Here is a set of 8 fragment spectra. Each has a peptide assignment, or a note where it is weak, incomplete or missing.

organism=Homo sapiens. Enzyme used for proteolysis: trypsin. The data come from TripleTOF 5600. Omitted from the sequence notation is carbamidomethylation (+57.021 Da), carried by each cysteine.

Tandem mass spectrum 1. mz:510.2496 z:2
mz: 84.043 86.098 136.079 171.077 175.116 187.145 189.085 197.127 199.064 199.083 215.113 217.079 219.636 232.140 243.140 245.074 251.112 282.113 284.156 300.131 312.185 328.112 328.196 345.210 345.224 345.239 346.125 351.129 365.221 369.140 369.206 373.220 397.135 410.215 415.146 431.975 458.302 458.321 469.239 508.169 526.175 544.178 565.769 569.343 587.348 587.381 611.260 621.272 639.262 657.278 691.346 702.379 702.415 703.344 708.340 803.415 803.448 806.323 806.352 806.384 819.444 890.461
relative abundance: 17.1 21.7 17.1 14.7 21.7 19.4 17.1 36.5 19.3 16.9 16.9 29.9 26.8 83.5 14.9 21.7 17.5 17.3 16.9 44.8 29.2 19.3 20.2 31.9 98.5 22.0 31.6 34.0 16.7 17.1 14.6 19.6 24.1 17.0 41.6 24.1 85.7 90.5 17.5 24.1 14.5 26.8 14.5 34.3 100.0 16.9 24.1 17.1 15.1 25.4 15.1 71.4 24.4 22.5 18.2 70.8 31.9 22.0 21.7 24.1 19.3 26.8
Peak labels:
| m/z | ion |
|---|---|
| 84.043 | imm E-H2O |
| 86.098 | imm L/I |
| 175.116 | y1 |
| 189.085 | a2 |
| 215.113 | y2-NH3 |
| 217.079 | b2 |
| 232.140 | y2 |
| 245.074 | int(DE) |
| 328.112 | int(TDE-H2O) |
| 328.196 | y3-NH3 |
| 345.224 | y3 |
| 346.125 | int(TDE) |
| 415.146 | b4-H2O |
| 458.302 | y4 |
| 544.178 | b5-H2O |
| 569.343 | y5-H2O |
| 587.348 | y5 |
| 657.278 | b6-H2O |
| 702.379 | y6 |
| 803.415 | y7 |
| 890.461 | y8 |
First choice: ESTDEILGR (prob. 0.99)
Theoretical neutral mass: 1018.4931 Da
Intensity explained: 48%
Protein: Rab3 GTPase-activating protein catalytic subunit (RAB3GAP1, Q15042)

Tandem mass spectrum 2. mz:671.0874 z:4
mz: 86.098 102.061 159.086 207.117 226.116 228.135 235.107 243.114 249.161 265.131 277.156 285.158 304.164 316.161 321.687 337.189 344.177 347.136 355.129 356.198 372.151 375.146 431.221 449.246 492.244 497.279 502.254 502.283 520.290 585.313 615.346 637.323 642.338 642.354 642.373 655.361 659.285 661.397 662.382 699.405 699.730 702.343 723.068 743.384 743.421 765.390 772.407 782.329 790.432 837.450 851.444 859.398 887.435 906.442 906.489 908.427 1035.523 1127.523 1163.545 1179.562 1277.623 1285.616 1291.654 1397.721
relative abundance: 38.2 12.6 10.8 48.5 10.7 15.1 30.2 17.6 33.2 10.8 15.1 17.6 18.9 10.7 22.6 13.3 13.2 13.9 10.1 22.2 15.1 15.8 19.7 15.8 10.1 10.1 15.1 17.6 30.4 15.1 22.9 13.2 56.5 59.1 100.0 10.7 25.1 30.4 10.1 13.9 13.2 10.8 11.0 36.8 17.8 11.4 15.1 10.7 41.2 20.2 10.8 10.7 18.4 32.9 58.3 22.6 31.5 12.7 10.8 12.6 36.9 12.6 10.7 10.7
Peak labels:
| m/z | ion |
|---|---|
| 86.098 | imm L/I |
| 207.117 | a2 |
| 235.107 | b2 |
| 285.158 | int(GNL) |
| 304.164 | y2 |
| 321.687 | y5^2 |
| 356.198 | int(INQ) |
| 431.221 | b4-H2O |
| 449.246 | b4 |
| 520.290 | b5 |
| 615.346 | b6-H2O |
| 642.354 | y5 |
| 743.384 | y12-H2O^2 |
| 743.421 | y6 |
| 906.489 | y7 |
| 908.427 | b8 |
| 1035.523 | y8 |
| 1277.623 | y10 |
| 1291.654 | b12 |
First choice: SFLTALCDVGNLINQEYTPQIER (prob. 0.90)
Theoretical neutral mass: 2680.3167 Da
Intensity explained: 41%

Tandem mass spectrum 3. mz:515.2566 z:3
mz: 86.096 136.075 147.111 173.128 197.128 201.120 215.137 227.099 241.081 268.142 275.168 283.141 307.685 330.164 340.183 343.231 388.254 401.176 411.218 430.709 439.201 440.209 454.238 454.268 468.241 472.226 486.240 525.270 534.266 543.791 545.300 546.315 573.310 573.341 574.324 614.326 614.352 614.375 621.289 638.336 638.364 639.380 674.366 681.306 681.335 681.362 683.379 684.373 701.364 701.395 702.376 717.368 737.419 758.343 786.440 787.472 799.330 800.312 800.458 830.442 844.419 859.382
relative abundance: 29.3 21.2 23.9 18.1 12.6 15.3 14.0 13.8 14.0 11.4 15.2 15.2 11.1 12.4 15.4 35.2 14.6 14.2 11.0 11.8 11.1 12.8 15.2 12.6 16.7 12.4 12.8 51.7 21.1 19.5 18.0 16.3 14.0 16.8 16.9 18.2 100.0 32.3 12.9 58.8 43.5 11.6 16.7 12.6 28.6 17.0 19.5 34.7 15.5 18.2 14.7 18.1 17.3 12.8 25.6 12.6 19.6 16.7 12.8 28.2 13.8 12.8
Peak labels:
| m/z | ion |
|---|---|
| 86.096 | imm L/I |
| 147.111 | y1 |
| 275.168 | y2 |
| 307.685 | y5^2 |
| 388.254 | y3 |
| 401.176 | b4 |
| 614.352 | y5 |
| 799.330 | b8-H2O |
| 800.312 | b8-NH3 |
First choice: NTNAAEESLPEIQK (prob. 0.90)
Theoretical neutral mass: 1542.7526 Da
Intensity explained: 20%
Protein: Structural maintenance of chromosomes protein 4 (SMC4, Q9NTJ3)

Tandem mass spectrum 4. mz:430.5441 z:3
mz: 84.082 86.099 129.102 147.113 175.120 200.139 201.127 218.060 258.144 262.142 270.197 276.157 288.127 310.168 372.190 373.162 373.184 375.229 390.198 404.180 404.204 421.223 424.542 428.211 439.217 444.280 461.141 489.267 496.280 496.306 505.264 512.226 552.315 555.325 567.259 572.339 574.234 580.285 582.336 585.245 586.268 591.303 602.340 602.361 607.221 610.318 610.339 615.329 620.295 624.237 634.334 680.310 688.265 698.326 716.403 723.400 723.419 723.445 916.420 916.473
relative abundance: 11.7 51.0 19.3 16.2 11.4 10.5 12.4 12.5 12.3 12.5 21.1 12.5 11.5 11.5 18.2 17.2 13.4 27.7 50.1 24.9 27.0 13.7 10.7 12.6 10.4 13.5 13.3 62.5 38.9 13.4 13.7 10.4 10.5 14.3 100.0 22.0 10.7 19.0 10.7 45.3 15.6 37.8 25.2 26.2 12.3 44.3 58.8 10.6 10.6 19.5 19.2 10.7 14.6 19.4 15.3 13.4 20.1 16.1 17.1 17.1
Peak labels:
| m/z | ion |
|---|---|
| 84.082 | imm K-NH3 |
| 86.099 | imm L/I |
| 129.102 | y1-H2O |
| 147.113 | y1 |
| 218.060 | b2 |
| 262.142 | y2 |
| 372.190 | y3-H2O |
| 390.198 | y3 |
| 424.542 | p-H2O^3 |
| 461.141 | b4 |
| 489.267 | y4 |
| 574.234 | b5 |
| 602.361 | y5 |
| 688.265 | b6 |
| 716.403 | y6 |
First choice: GCENLNIVQDK (prob. 0.99)
Theoretical neutral mass: 1288.6082 Da
Intensity explained: 27%
Protein: FMR1-interacting protein NUFIP2 (NUFIP2, Q7Z417)

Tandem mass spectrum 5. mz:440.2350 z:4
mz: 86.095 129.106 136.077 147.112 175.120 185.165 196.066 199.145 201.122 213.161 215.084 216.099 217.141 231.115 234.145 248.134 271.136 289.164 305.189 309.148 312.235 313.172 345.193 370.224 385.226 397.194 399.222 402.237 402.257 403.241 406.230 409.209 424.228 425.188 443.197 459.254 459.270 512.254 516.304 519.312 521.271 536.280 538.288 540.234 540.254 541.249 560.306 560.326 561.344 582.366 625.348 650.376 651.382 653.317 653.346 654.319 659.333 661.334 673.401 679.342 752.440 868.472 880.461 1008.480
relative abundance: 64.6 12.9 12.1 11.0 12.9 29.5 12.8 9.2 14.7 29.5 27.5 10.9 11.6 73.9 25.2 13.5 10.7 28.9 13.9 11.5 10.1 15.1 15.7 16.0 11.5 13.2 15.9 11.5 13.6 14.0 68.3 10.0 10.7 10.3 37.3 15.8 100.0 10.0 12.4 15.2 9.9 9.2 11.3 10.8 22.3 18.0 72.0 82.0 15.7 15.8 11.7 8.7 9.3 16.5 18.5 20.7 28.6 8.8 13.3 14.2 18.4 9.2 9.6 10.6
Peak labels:
| m/z | ion |
|---|---|
| 86.095 | imm L/I |
| 147.112 | y1 |
| 185.165 | a2 |
| 213.161 | b2 |
| 234.145 | y2 |
| 397.194 | y7^2 |
| 406.230 | y4 |
| 519.312 | y5 |
| 540.254 | y10^2 |
| 582.366 | b6 |
| 661.334 | y6-H2O |
| 679.342 | y6 |
| 1008.480 | y9 |
First choice: VIVVGNPANTNCLTASK (prob. 0.99)
Theoretical neutral mass: 1756.9142 Da
Intensity explained: 25%
Protein: Malate dehydrogenase, cytoplasmic (MDH1, P40925)

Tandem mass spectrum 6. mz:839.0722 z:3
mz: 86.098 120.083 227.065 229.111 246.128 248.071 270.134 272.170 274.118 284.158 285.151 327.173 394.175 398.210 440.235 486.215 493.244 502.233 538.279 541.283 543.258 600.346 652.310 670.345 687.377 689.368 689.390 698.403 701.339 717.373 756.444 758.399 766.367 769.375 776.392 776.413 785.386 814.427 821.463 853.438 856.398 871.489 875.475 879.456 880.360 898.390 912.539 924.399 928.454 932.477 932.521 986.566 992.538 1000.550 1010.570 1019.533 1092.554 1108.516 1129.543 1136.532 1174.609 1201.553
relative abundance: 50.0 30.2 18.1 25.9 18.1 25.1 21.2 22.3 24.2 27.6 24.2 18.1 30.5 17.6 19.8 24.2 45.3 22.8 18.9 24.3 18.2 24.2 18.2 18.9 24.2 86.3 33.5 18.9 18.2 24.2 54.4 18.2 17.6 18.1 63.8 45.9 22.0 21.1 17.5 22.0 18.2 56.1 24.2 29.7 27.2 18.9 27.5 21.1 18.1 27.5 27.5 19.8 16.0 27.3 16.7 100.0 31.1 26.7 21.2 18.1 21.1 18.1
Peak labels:
| m/z | ion |
|---|---|
| 86.098 | imm L/I |
| 120.083 | imm F |
| 248.071 | b2 |
| 394.175 | y3 |
| 493.244 | y4 |
| 543.258 | int(PVVCS) |
| 689.368 | y6 |
| 758.399 | y7-H2O |
| 776.392 | y7 |
| 875.475 | y8 |
| 880.360 | b8-H2O |
| 898.390 | b8 |
| 932.477 | y9 |
| 1019.533 | y10 |
First choice: SCFGFEGLLGAEDLSGVSPVVCSK (prob. 0.90)
Theoretical neutral mass: 2514.1771 Da
Intensity explained: 33%
Protein: Sororin (CDCA5, Q96FF9)

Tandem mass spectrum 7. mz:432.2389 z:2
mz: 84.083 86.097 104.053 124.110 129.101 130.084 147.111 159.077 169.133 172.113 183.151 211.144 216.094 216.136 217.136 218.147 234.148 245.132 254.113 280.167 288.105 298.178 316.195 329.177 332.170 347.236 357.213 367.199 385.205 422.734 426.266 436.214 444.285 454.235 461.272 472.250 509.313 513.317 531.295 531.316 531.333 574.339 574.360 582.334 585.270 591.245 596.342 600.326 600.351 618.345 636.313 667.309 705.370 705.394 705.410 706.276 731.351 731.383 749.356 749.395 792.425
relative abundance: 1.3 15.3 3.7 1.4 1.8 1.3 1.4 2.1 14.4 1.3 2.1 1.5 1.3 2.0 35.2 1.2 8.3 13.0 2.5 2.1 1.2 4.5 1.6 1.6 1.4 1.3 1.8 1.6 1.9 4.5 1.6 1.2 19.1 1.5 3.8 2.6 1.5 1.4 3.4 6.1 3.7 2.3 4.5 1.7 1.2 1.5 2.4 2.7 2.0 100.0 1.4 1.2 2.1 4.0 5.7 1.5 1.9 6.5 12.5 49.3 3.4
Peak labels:
| m/z | ion |
|---|---|
| 86.097 | imm L/I |
| 104.053 | imm M |
| 129.101 | y1-H2O |
| 130.084 | y1-NH3 |
| 147.111 | y1 |
| 159.077 | b2 |
| 218.147 | y2 |
| 461.272 | y4 |
| 574.360 | y5 |
| 705.394 | y6 |
| 792.425 | y7 |
First choice: ASMIDKAK (prob. 0.80) / IMSSPLSK at M+1 (prob. 0.15)
The evidence is split between these peptides.

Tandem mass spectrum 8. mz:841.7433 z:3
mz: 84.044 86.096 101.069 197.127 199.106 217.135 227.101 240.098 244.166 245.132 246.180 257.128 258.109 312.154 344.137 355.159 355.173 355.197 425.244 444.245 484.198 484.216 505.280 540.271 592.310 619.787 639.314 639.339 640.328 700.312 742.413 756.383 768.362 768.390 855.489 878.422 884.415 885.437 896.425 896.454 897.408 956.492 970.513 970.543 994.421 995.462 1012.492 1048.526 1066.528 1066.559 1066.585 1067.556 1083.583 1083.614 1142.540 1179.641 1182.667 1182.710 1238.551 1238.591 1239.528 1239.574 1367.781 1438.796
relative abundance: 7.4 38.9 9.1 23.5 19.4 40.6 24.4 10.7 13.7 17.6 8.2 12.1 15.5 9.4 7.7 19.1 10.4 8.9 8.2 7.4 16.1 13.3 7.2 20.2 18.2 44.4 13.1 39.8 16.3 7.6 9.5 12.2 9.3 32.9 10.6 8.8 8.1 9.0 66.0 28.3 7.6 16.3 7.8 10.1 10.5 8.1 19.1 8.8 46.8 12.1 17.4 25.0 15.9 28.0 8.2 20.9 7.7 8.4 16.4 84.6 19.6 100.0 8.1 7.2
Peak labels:
| m/z | ion |
|---|---|
| 84.044 | imm E-H2O |
| 86.096 | imm L/I |
| 756.383 | b6 |
| 878.422 | y7-H2O |
| 884.415 | b7 |
| 896.425 | y7 |
| 995.462 | b8-NH3 |
| 1012.492 | b8 |
First choice: RPLEMEQQQAYRPEMKTEMK (prob. 0.60)